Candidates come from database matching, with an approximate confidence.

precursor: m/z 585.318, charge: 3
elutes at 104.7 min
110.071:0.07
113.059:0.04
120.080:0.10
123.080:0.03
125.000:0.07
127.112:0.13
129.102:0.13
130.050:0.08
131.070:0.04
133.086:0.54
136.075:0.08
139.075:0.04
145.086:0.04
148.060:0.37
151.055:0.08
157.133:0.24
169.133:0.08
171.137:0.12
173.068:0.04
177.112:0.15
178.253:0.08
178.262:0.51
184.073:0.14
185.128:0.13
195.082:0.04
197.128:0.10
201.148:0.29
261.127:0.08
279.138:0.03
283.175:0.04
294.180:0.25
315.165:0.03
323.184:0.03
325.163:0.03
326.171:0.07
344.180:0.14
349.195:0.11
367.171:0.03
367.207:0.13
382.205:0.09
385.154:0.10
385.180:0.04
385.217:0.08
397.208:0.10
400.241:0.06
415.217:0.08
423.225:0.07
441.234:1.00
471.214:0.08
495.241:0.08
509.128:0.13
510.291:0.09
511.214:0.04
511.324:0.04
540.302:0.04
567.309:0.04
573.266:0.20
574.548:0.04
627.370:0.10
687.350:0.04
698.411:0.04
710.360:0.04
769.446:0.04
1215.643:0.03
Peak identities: 148.06 y1 +E | 344.18 y3 +PV | 441.23 y4 +P | 540.30 y5 +V | 185.13 b2 +AI | 415.22 b4 +ET | 627.37 b6 +IV | 698.41 b7 +A | 769.45 b8 +A | 130.05 y1-H2O | 326.17 y3-H2O | 423.23 y4-H2O | 397.21 b4-H2O | 510.29 b5-H2O | 157.13 a2 | 294.18 int. VPP | 315.17 int. SNL
Potential peptides:
#1 AIETIVAAMSNLVPPVE, high
Modifications: none; Calculated mass: 1752.9332 Da; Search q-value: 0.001; Species: Homo sapiens; Residues whose order the peaks leave open: A1-I2, E3-T4, I5-V6, M9-L12, P15-V16

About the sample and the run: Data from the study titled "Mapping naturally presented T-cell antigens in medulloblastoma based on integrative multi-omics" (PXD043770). The sample originates from Homo sapiens. These peptides were analyzed without prior protease digestion. Spectra from Orbitrap Fusion Lumos, fragmentation method HCD.